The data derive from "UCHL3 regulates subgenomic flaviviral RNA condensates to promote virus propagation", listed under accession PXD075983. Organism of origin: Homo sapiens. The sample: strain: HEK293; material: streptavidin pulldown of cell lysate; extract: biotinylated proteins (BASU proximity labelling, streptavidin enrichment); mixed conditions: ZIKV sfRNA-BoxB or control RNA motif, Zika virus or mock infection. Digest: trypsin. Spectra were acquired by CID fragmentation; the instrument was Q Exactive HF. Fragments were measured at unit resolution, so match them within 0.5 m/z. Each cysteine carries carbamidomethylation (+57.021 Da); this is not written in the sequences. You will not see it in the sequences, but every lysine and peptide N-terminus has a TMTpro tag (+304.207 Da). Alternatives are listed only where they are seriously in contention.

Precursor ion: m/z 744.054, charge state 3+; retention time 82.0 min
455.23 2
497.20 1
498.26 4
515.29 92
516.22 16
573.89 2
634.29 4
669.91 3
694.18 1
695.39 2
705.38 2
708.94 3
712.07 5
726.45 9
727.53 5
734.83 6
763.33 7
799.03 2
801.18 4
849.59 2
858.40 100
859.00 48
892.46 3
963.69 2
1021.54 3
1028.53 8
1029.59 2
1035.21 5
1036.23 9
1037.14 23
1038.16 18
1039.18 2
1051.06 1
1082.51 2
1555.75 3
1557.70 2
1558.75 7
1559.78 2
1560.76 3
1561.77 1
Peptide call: SLEEEEKFDPNER (99%)
Mods: only the fixed ones | Molecular formula: C84[13C]14H154N20[15N]4O34 | Monoisotopic mass: 2229.1410 Da | Cleavages seen: 7 of 12 | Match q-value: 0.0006 | Protein match: ATP-dependent RNA helicase DHX29 (DHX29, Q7Z478) | Position in protein: 251-263 | Measured neutral mass: 2229.140 Da | Residues the ladder does not order: S1-E3, K7-F8, P10-E12
Ions assigned: 498.26 is y4-NH3, 515.29 is y4, 516.22 is y4 isotope, 634.29 is b3, 669.91 is y8++, 763.33 is b4, 799.03 is y10++, 801.18 is b8++, 849.59 is b9-H2O++, 858.40 is b9++, 892.46 is b5, 1021.54 is b6, 1028.53 is b12++